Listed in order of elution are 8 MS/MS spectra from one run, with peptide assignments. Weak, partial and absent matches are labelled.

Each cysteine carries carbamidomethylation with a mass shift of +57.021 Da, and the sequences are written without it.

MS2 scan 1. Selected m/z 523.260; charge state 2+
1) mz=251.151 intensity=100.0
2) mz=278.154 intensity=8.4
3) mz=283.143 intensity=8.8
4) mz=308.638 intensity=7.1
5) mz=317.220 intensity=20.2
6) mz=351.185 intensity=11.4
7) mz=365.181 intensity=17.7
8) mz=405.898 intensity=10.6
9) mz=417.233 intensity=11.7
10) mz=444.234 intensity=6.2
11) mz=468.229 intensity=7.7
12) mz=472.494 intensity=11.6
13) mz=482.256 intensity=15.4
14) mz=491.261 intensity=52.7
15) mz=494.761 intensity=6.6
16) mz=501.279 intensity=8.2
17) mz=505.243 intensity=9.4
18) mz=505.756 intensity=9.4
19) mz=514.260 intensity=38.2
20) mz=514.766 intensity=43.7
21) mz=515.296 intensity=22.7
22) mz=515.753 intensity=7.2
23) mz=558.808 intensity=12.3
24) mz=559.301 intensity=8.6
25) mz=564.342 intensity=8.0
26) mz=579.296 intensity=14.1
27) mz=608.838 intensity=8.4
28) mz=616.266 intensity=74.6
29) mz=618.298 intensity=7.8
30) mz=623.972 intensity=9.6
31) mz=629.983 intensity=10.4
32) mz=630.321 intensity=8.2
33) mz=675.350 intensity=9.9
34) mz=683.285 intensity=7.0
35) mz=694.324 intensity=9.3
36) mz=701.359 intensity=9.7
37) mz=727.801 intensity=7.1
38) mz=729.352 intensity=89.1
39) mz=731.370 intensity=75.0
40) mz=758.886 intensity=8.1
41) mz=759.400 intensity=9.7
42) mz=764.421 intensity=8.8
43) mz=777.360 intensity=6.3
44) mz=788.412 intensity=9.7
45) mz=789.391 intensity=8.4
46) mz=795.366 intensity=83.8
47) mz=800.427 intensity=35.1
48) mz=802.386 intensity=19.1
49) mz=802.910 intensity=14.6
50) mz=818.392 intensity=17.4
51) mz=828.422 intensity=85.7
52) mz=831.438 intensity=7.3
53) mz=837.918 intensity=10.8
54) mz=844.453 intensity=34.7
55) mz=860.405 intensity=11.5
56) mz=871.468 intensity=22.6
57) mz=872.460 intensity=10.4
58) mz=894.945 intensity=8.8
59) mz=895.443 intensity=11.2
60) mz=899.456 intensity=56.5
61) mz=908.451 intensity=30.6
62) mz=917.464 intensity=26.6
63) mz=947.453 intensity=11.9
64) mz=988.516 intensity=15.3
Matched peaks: none made
Candidate: no reliable match
Some peaks fit a peptide that may have been co-isolated: TRDNEIVAK, charge 2, m/z 523.29; its peaks: 317.220 (y3); 616.266 (b5); 729.352 (b6); 788.412 (y7); 828.422 (b7); 899.456 (b8)

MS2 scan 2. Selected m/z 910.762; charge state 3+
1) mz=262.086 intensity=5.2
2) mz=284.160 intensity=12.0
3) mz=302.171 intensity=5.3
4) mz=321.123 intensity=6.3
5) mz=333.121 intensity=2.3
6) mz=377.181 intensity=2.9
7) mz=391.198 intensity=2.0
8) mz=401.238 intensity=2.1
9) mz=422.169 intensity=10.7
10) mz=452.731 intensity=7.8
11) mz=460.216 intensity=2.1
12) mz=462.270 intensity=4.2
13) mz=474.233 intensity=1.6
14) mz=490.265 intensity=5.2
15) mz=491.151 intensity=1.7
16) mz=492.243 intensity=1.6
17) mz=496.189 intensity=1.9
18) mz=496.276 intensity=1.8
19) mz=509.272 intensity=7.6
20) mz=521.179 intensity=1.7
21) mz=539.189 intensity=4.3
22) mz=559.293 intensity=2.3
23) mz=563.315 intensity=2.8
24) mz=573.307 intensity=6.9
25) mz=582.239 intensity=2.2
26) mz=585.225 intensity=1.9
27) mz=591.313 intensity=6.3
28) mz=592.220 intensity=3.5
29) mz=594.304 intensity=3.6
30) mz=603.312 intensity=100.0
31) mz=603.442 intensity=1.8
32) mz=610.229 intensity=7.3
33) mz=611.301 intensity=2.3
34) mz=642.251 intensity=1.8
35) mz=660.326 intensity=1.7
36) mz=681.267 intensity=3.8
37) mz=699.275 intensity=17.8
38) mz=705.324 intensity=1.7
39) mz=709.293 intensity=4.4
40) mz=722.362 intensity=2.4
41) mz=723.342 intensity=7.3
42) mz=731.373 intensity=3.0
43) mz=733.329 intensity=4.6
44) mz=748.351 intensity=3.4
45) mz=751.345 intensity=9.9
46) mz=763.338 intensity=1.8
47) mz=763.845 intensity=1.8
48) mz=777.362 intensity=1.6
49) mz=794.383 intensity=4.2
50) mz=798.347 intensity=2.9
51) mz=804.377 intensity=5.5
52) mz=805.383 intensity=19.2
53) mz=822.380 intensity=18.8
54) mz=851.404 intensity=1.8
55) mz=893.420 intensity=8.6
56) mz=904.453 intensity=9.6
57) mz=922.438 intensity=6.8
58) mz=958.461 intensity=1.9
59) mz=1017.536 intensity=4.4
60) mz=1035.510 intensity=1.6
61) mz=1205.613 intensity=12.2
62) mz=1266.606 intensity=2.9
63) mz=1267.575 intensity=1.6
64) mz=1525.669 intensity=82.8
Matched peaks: none made
Candidate: not identified

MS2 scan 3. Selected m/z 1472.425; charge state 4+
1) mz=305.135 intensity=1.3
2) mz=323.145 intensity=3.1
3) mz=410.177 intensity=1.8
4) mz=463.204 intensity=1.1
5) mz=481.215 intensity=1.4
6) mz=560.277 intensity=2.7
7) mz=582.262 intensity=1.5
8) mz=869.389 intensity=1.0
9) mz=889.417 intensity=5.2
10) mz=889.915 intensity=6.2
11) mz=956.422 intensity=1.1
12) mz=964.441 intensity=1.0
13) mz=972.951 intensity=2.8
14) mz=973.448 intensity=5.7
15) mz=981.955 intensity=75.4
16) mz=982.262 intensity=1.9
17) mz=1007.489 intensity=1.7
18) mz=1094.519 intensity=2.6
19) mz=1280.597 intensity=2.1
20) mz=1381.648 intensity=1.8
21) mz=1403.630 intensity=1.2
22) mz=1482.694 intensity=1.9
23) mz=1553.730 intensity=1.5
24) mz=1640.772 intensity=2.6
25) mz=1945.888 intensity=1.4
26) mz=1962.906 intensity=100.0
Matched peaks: none made
Candidate: unidentified

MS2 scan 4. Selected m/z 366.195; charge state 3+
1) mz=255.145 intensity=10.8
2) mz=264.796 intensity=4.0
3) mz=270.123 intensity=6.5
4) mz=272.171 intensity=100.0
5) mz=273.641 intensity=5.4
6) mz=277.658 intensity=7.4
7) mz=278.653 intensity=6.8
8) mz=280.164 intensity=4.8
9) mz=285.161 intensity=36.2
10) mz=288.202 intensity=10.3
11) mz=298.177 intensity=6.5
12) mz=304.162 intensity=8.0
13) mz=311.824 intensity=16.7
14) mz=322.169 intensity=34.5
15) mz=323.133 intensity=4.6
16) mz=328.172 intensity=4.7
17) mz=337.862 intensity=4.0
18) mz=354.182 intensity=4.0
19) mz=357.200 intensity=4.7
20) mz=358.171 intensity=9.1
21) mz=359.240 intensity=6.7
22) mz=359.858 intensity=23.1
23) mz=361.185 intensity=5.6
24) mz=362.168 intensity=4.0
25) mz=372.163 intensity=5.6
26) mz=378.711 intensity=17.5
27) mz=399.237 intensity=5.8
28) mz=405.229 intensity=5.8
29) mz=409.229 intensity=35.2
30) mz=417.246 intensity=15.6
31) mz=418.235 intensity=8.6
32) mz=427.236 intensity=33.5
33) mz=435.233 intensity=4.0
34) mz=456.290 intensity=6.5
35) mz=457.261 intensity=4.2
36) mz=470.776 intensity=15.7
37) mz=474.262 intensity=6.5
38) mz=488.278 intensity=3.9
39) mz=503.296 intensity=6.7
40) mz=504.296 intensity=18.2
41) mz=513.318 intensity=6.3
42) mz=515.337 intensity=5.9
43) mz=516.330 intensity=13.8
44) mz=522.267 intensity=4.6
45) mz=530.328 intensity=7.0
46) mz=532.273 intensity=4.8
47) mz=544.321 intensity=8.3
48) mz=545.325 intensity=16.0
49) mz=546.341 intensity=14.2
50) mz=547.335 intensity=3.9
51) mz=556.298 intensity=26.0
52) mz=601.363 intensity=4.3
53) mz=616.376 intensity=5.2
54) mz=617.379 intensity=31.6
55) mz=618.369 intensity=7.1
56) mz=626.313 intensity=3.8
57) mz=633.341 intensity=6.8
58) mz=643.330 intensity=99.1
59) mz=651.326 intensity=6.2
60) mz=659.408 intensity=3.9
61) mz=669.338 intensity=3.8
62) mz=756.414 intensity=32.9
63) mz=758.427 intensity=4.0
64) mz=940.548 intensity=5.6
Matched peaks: 272.171 (y2); 409.229 (y3); 556.298 (y4); 278.653 (y4++); 643.330 (y5); 322.169 (y5++); 756.414 (y6); 378.711 (y6++); 427.236 (y7++); 285.161 (y7+++); 255.145 (y2-NH3); 418.235 (y7-H2O++); 323.133 (b3-NH3); 435.233 (b4-H2O); 522.267 (b5-H2O); 669.338 (b6-H2O); 359.858 (parent-H2O+++); 280.164 (PLS-H2O internal); 298.177 (PLS internal); 372.163 (SFH internal)
Candidate: QNPLSFHPR selected as M+1 (0.90)
Molecular formula: C49H74N16O13
Order taken from the database: Q1-N2, P8-R9
Another precursor seems to contribute: RGNHEVMVR, charge 3, m/z 366.53; its peaks: 328.172 (b3); 405.229 (y3); 504.296 (y4); 633.341 (y5)

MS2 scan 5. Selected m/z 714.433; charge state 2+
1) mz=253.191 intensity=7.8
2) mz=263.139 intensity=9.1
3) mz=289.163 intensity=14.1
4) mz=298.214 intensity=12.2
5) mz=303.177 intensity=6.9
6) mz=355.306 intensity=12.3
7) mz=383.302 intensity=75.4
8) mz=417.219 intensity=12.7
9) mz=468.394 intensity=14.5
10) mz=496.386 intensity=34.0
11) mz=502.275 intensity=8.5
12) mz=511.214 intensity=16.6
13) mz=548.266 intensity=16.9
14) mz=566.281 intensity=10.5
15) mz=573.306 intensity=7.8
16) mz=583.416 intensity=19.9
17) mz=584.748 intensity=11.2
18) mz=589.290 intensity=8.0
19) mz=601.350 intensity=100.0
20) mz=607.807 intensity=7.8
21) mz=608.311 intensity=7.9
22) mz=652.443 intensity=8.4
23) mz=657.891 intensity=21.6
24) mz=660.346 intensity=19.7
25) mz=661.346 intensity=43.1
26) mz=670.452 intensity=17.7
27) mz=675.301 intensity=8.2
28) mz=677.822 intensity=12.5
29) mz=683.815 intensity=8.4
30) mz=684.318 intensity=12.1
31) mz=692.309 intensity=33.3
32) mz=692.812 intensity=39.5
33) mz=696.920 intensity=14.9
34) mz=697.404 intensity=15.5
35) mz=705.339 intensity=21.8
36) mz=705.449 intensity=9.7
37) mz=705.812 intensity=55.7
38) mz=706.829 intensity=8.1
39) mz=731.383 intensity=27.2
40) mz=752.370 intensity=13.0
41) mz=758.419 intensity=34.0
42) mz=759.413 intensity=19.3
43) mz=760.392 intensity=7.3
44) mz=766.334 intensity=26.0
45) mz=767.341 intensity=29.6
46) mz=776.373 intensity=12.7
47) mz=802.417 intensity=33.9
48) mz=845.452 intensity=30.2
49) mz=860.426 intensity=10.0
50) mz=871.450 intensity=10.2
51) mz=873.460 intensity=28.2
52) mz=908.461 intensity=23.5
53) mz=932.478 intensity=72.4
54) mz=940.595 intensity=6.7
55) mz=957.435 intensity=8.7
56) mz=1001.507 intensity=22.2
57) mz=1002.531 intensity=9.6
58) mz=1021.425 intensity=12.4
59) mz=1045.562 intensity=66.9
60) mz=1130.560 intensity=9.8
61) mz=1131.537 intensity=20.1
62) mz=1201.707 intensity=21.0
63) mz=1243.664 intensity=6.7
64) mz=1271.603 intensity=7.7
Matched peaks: none made
Candidate: no reliable match

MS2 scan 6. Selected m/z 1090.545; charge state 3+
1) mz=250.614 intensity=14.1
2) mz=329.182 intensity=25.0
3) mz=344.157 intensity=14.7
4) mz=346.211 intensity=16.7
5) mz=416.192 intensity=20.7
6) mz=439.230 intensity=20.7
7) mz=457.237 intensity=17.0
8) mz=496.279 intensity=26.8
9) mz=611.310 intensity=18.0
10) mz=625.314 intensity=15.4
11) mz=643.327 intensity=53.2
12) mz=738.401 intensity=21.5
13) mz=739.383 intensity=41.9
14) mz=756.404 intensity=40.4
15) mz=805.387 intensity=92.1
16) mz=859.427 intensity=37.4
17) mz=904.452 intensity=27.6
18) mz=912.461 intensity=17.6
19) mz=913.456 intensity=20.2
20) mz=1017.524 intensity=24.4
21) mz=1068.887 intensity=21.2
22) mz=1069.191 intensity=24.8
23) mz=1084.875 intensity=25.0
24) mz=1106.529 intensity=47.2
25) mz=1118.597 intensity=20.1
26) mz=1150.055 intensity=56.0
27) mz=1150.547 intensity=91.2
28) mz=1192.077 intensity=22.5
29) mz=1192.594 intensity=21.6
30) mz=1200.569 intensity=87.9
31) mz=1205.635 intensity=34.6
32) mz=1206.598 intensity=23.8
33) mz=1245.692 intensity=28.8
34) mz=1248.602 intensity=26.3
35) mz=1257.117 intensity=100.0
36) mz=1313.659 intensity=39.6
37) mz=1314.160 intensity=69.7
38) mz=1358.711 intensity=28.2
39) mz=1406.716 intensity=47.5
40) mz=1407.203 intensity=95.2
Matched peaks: none made
Candidate: none found

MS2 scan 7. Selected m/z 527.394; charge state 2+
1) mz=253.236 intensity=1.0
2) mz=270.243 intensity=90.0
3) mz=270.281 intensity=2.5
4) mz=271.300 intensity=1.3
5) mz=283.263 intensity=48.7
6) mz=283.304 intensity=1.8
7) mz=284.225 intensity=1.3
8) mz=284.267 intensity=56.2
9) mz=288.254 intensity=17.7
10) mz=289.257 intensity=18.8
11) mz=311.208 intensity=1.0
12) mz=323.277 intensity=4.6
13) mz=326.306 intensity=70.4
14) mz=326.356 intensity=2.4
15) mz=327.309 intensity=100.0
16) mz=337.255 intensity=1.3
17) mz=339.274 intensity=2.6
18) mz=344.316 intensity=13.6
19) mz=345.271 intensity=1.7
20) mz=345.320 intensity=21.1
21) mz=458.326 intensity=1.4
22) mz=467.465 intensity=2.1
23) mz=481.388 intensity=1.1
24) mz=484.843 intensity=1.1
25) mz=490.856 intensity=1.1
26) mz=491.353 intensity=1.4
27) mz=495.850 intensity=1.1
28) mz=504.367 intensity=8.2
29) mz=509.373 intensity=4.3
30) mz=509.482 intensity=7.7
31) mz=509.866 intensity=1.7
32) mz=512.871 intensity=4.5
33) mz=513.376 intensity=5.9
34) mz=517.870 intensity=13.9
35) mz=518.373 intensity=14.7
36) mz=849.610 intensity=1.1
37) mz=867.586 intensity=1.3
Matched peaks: none made
Candidate: unassigned

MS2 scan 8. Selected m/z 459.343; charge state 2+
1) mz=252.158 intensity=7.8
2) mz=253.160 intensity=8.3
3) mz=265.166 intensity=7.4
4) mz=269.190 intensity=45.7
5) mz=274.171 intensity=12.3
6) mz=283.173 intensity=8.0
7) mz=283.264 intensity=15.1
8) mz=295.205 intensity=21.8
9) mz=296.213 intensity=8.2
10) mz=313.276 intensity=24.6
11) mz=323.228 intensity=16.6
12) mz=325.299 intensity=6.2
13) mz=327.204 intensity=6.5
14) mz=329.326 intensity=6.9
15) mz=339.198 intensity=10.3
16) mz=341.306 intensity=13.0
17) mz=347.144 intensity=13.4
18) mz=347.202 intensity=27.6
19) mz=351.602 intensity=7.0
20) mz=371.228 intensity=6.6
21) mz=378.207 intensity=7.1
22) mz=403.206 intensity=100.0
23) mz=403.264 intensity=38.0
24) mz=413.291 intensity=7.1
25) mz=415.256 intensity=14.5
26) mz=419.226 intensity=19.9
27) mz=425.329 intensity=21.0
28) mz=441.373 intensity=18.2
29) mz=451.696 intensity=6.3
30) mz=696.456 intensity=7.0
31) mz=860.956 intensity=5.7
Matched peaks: none made
Candidate: no reliable match

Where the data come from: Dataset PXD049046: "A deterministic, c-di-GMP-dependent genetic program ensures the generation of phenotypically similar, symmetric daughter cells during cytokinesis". The biological material was derived from Myxococcus xanthus. Sample conditions: material: cells; treatment: biotin 100 µM and cephalexin 35 µg/ml; time: 4 h; medium: 1% CTT liquid medium; extract: streptavidin enrichment of biotinylated proteins, on-bead tryptic digest. enzyme=trypsin. Recorded with HCD fragmentation (instrument: Orbitrap Exploris 480).